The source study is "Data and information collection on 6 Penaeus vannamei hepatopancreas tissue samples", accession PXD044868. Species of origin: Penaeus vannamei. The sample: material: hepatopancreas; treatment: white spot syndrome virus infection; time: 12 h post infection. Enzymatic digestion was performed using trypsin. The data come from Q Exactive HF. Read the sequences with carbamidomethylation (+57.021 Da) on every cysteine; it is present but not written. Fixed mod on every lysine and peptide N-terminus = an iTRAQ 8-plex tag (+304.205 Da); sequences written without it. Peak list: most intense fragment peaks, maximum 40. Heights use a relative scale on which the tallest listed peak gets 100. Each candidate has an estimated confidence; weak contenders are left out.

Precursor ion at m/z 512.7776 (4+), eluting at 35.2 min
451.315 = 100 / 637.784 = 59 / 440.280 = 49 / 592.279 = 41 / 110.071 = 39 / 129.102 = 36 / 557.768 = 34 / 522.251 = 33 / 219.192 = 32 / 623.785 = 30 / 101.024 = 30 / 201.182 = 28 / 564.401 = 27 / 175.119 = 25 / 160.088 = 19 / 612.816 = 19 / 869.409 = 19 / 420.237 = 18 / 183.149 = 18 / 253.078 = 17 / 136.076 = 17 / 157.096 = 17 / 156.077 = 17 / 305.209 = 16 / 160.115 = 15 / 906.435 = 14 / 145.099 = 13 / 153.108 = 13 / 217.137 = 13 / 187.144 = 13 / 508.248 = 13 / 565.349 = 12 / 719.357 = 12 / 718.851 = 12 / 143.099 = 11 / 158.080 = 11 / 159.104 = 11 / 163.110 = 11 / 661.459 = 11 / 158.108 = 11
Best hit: DLEEDHACIPLK
ID confidence: very high
Other possibilities: nothing close
Modified residues: only the fixed ones | Elemental formula: C75[13C]14H146N22[15N]2O28S | Precursor error: -2.8 ppm | Matched intensity: 36% | Backbone bonds with an ion: 8 of 11 | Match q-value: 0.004 | Residues whose order the peaks leave open: L2-D5
Annotation:
451.315 = 100 <y(1)> / 637.784 = 59 <b(8)²⁺> / 440.280 = 49 <?> / 592.279 = 41 <?> / 110.071 = 39 <imm(H)> / 129.102 = 36 <?> / 557.768 = 34 <b(7)²⁺> / 522.251 = 33 <b(6)²⁺> / 219.192 = 32 <?> / 623.785 = 30 <?> / 101.024 = 30 <?> / 201.182 = 28 <?> / 564.401 = 27 <y(2)> / 175.119 = 25 <?> / 160.088 = 19 <?> / 612.816 = 19 <?> / 869.409 = 19 <?> / 420.237 = 18 <b(1)> / 183.149 = 18 <?> / 253.078 = 17 <?> / 136.076 = 17 <?> / 157.096 = 17 <?> / 156.077 = 17 <?> / 305.209 = 16 <?> / 160.115 = 15 <?> / 906.435 = 14 <b(5)> / 145.099 = 13 <?> / 153.108 = 13 <?> / 217.137 = 13 <?> / 187.144 = 13 <?> / 508.248 = 13 <?> / 565.349 = 12 <?> / 719.357 = 12 <?> / 718.851 = 12 <?> / 143.099 = 11 <?> / 158.080 = 11 <?> / 159.104 = 11 <?> / 163.110 = 11 <?> / 661.459 = 11 <y(3)> / 158.108 = 11 <?>